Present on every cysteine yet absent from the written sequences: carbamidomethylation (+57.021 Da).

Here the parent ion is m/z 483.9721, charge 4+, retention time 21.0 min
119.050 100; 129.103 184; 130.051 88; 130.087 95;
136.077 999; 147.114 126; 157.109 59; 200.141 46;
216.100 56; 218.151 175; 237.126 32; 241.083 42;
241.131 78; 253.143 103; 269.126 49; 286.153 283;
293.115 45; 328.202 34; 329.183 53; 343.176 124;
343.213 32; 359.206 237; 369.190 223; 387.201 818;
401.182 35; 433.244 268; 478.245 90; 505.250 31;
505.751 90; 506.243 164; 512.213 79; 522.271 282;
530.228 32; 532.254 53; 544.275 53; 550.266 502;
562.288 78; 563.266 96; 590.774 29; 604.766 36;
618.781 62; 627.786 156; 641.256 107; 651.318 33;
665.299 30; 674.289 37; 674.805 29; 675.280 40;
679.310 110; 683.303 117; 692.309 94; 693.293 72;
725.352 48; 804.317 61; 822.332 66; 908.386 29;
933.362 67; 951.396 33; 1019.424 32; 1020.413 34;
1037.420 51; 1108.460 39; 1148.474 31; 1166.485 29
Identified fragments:
ion	m/z
y1 +K	147.114
y2 +A	218.151
y4 +SQ	433.244
y5 +E	562.288
y6 +Y	725.352
y8^2+ +RE	505.751
y9^2+ +D	563.266
y10^2+ +E	627.786
y11^2+ +E	692.309
b2 +RE	286.153
b3 +T	387.201
b4 +Y	550.266
b5 +E	679.310
b9^2+	604.766
y1-H2O	129.103
y1-NH3	130.087
y2-H2O	200.141
y3-H2O	328.202
y3-NH3	329.183
y5-H2O	544.275
y10-H2O^2+	618.781
y11-H2O^2+	683.303
b2-NH3	269.126
b3-H2O	369.190
b4-H2O	532.254
a3	359.206
a4	522.271
a5	651.318
int(SQ)	216.100
int(YE)	293.115
int(EDR)	401.182
Imm-Y	136.077
Possible peptides:
1. RETYEEDREYESQAK	99%
Mods: none | Theoretical neutral mass: 1931.8497 Da | Mass error: +4.9 ppm | Intensity explained: 75% | Cleavages seen: 11 of 14 | Protein: Heterogeneous nuclear ribonucleoprotein L-like (HNRNPLL, Q8WVV9) | Position in protein: 9-23 | Species: Homo sapiens | Measured neutral mass: 1931.859 Da | Order not shown by the fragments: R1-E2, R8-E9, S12-Q13

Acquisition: The sample derives from Homo sapiens. The spectra were recorded with HCD fragmentation.